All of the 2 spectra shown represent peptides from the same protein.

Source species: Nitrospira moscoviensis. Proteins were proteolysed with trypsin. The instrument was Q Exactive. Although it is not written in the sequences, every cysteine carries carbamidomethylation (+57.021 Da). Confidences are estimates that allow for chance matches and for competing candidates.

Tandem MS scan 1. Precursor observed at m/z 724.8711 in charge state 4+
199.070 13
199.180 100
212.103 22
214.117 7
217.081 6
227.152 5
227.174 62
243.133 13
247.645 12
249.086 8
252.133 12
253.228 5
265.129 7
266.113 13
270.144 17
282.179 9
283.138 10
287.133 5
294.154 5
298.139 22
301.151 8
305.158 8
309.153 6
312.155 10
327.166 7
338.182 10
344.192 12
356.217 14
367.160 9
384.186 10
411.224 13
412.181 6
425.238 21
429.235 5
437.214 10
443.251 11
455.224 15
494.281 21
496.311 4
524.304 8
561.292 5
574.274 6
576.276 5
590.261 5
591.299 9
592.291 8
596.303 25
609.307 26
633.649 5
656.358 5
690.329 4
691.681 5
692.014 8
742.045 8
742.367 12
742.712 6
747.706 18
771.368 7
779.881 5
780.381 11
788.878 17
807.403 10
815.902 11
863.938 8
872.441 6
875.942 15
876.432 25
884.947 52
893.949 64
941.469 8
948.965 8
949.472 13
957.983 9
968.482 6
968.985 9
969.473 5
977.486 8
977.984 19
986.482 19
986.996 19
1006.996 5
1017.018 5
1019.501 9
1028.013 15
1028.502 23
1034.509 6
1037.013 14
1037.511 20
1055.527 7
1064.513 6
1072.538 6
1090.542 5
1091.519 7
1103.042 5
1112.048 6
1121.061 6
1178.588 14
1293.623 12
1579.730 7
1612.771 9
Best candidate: LIESVNPATGQPIAAVRPCTPDDYRR (prob. 0.99)
Ion assignments: 199.180: a2 | 893.949: y15++ | 227.174: b2 | 884.947: y15-H2O++ | 609.307: y4 | 596.303: y15+++ | 1028.502: y18-NH3++ | 212.103: internal NP | 425.238: b4-H2O | 494.281: y3 | 1037.511: y18++ isotope | 986.482: y17++ | 977.984: y17-NH3++ | 747.706: y20+++ | 270.144: internal PAT | 788.878: y13++ | 455.224: internal PATGQ | 1028.013: y18-H2O++ | 356.217: b3 | 1037.013: y18++ | 243.133: internal IE | 949.472: y16-NH3++ | 199.070: internal ES-H2O | 247.645: y3++ | 252.133: internal PAT-H2O | 443.251: b4 | 384.186: internal NPAT | 283.138: internal NPA | 282.179: internal PIA | 591.299: y4-H2O | 957.983: y16++ | 977.486: y17-H2O++ | 305.158: y4++ | 692.014: y18+++ isotope | 301.151: internal SVN | 524.304: b5-H2O | 948.965: y16-H2O++ | 214.117: internal VN | 327.166: internal PATG | 1121.061: y20++ | 217.081: internal ES | 1072.538: y19++ | 1112.048: y20-H2O++ | 779.881: y13-H2O++ | 656.358: b6 | 691.681: y18+++ | 429.235: internal IESV | 287.133: internal TGQ | 590.261: y9++

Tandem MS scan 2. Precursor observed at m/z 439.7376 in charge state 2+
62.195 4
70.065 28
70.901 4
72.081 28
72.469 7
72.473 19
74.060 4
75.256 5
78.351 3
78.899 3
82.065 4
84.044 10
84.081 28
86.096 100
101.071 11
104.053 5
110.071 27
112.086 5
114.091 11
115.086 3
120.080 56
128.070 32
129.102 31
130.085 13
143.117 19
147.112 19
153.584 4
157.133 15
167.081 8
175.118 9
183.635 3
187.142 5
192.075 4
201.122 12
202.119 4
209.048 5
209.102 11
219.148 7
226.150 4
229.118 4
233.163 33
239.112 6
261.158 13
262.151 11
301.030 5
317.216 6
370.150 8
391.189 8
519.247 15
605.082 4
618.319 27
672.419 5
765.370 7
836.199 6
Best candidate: LFVQESR (prob. 0.99)
Ion assignments: 86.096: L/I immonium | 120.080: F immonium | 233.163: a2 | 72.081: V immonium | 618.319: y5 | 519.247: y4 | 261.158: b2 | 101.071: Q immonium | 262.151: y2 | 84.044: E-H2O immonium | 175.118: y1 | 391.189: y3 | 765.370: y6 | 112.086: R-NH3 immonium

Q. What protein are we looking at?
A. aldehyde dehydrogenase (NAD(+)) (NITMOv2_4411, A0A0K2GIL8).

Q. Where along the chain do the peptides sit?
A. LIESVNPATGQPIAAVRPCTPDDYRR (34-59), LFVQESR (305-311).

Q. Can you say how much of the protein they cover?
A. 33 of the 508 residues, or 6%.